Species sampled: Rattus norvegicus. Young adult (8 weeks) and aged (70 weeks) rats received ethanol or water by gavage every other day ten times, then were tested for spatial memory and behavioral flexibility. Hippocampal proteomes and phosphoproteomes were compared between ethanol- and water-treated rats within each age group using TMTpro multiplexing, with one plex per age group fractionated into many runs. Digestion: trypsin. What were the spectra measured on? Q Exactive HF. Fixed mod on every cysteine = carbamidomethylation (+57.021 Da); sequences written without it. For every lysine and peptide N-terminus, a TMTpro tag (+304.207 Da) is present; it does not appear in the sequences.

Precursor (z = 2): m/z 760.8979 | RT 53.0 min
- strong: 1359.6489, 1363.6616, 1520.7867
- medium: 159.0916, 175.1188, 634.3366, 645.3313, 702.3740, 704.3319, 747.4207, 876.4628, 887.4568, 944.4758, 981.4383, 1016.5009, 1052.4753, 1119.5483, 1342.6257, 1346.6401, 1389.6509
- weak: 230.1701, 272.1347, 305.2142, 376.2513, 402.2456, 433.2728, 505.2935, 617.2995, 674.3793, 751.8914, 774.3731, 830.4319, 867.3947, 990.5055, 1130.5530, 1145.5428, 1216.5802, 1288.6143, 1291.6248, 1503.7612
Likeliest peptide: AEELENELNR (confidence 99%)
PTMs: only the fixed ones | Chemical formula: C57[13C]7H106N16[15N]2O24 | Theoretical neutral mass: 1519.7803 Da | Precursor error: +0.6 ppm | Matched intensity: 41% | Cleavages seen: 8 of 9 | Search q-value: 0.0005 | Source protein: Coiled coil domain containing 88A (Ccdc88a, A0ABK0LW68) | Location: 627-636 | Taxon: Rattus norvegicus | Stretches of unproven order: L8-N9
Fragment matches:
m/z 175.12: y1
m/z 272.13: y2-NH3
m/z 305.21: tag ion
m/z 376.25: b1
m/z 402.25: y3
m/z 505.29: b2
m/z 634.34: b3
m/z 645.33: y5
m/z 747.42: b4
m/z 751.89: prec-H2O(2+)
m/z 774.37: y6
m/z 876.46: b5
m/z 887.46: y7
m/z 990.51: b6
m/z 1016.50: y8
m/z 1119.55: b7
m/z 1145.54: y9
m/z 1520.79: prec